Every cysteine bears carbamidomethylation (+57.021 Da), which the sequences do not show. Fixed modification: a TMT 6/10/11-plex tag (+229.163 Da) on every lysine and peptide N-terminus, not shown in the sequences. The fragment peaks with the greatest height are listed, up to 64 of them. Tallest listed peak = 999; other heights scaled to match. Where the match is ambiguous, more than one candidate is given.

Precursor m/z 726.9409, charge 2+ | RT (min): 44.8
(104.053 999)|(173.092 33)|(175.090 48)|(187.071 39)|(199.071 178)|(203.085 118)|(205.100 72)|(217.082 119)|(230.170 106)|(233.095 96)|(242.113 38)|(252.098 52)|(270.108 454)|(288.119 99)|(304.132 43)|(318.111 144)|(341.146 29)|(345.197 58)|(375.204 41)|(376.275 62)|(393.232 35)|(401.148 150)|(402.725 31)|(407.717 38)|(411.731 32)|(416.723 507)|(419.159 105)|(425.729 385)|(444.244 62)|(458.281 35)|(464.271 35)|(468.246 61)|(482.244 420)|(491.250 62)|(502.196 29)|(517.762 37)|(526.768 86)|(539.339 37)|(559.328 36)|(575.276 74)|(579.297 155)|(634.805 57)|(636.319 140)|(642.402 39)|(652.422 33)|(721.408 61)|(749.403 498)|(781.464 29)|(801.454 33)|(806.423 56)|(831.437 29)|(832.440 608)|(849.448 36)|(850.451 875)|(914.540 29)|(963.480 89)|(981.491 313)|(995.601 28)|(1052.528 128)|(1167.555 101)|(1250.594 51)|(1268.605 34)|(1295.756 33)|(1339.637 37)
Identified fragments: 376.275 is y1 +K, 539.339 is y2 +Y, 652.422 is y3 +L, 781.464 is y4 +E, 995.601 is y6 +TI, 345.197 is b1 +D, 458.281 is b2 +I, 559.328 is b3 +T, 801.454 is b5 +IE, 914.540 is b6 +L, 230.170 is cleaved tag
Best hit: DITIELYK
Probability: 90%
Monoisotopic mass: 1451.8641 Da | Precursor error: +2.1 ppm | Share of listed intensity explained: 6% | Backbone bonds with an ion: 7 of 7 | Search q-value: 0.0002 | Protein: L-glutamate gamma-semialdehyde dehydrogenase (pruA, A0A6P1ZER8) | Position in protein: 250-257 | Organism: Oceanidesulfovibrio marinus | Measured neutral mass: 1451.867 Da

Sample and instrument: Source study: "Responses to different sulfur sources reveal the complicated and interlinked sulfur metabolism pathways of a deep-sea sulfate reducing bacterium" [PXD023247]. The specimen is from Oceanidesulfovibrio marinus. Recorded for this sample: run type: fraction series; strain: CS1; material: cells. Digestion was done with trypsin. Instrument: Q Exactive Plus; fragmentation: HCD.